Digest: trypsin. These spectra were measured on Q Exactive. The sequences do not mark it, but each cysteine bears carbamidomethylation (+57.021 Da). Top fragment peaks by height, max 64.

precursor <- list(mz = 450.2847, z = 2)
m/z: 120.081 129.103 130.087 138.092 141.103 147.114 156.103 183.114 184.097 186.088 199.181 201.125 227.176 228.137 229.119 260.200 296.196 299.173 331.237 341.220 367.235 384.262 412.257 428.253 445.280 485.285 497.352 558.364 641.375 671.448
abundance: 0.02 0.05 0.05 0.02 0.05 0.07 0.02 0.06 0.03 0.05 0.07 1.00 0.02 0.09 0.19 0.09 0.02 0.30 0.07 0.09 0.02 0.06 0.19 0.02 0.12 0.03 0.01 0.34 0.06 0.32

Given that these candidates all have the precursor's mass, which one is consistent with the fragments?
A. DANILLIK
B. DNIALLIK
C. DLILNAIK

Final answer: C, DLILNAIK.

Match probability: 99%
Ions assigned:
a2 201.13
y5 558.36
y6 671.45
int(LNA) 299.17
int(ILNA) 412.26
b2 229.12
y4 445.28
int(LN) 228.14
int(ILN) 341.22
y2 260.20
y1 147.11
int(LI-CO) 199.18
y3 331.24
y7-NH3++ 384.26
y1-H2O 129.10
int(NA) 186.09
y1-NH3 130.09
int(LI) 227.18
y4-NH3 428.25